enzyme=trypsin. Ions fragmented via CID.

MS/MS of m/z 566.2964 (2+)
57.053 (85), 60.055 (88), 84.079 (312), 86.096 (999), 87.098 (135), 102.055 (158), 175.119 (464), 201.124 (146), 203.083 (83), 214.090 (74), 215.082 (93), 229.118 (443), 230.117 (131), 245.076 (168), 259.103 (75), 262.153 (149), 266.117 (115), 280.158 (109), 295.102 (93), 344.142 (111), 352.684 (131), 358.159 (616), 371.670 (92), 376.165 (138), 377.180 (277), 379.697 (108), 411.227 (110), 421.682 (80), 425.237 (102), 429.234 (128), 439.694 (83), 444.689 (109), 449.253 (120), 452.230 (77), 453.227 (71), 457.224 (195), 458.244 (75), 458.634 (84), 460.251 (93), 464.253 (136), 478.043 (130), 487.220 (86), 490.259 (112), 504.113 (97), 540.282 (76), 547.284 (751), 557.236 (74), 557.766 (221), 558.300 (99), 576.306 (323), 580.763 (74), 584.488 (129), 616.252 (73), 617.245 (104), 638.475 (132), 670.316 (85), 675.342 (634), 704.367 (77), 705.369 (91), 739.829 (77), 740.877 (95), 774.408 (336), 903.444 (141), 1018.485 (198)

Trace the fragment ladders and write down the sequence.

Taking the precursor at m/z 566.2964 with its charge of 2+, we get a neutral mass of 1130.578 Da.

The y ions, taken from the C-terminus, build up from water plus a proton (19.018):
y1 175.119: +156.101 = R
y3 377.180: +202.061 = a gap (could be A + M, or D + S, in either order)
y4 490.259: +113.079 = L/I
y5 547.284: +57.025 = G
y6 675.342: +128.058 = Q
y7 774.408: +99.066 = V
y8 903.444: +129.036 = E
y9 1018.485: +115.041 = D
MH+ exceeds the last y ion by 113.10, corresponding to L/I

From a start of one proton (1.007), the b ions read from the N-terminal end:
b2 229.118: +228.111 = a gap (could be D + L/I, or E + V, or M + P, in either order)
b3 358.159: +129.041 = E
b4 457.224: +99.065 = V

Reading, N- to C-terminus: LDEVQGL[202.061]R (unresolved stretches are given as masses). Each L may be isoleucine.

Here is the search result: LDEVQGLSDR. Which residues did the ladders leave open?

Gap 202.061 -> SD (202.059)
Whole peptide: calculated 1130.557 Da, measured 1130.578.

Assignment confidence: 90%
Fragment annotation: 86.096 is imm L/I | 547.284 is y5 | 675.342 is y6 | 358.159 is b3 | 175.119 is y1 | 229.118 is b2 | 774.408 is y7 | 377.180 is y3 | 557.766 is parent-NH3²⁺ | 1018.485 is y9 | 457.224 is b4 | 245.076 is internal DE | 102.055 is imm E | 201.124 is a2 | 903.444 is y8 | 87.098 is imm L/I 13C | 429.234 is a4 | 490.259 is y4 | 344.142 is internal DEV | 452.230 is y8²⁺